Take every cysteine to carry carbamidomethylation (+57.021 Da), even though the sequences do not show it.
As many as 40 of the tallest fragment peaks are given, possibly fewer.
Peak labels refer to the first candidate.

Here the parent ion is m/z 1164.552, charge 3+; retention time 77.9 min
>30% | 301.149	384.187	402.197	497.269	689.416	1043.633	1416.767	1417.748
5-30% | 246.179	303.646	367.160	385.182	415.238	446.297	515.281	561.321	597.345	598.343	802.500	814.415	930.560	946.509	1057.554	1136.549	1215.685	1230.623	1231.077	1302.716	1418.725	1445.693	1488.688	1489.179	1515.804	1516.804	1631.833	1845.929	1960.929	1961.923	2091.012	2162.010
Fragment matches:
- 246.179: y2+
- 446.297: y4+
- 561.321: y5+
- 689.416: y6+
- 802.500: y7+
- 930.560: y8+
- 1043.633: y9+
- 1215.685: y11+
- 1302.716: y12+
- 1417.748: y13+
- 1516.804: y14+
- 1631.833: y15+
- 2091.012: y19+
- 2162.010: y20+
- 1230.623: y23++
- 1445.693: y27++
- 1489.179: y28++
- 301.149: b3+
- 402.197: b4+
- 515.281: b5+
- 1136.549: y21-H2O++
- 384.187: b4-H2O+
- 497.269: b5-H2O+
Candidate: SNVTISAEDDGIQAEDNTDVN[+0.9840]SGDIQIKDSIVK (prob. 95%)
Mods: deamidation on N21 | Molecular formula: C143H235N39O62 | Calculated mass: 3490.6435 Da | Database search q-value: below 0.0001 | Source protein: Carbohydrate-binding domain-containing protein (IGS65_007965, A0AAX1K1I4) | Position in protein: 324-356 | Residues whose order the peaks leave open: S1-V3, A7-D10, G11-Q13, E15-T18, G23-D24, S30-I31, V32-K33

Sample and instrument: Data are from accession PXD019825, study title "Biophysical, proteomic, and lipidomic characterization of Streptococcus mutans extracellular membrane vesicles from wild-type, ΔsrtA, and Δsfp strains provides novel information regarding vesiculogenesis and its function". The analysed material came from Streptococcus mutans serotype C. Recorded for this sample: material: cytoplasmic membrane; medium: Terleckyj defined medium; genotype: srtA deletion. Digestion was done with trypsin. Source instrument: Q Exactive HF.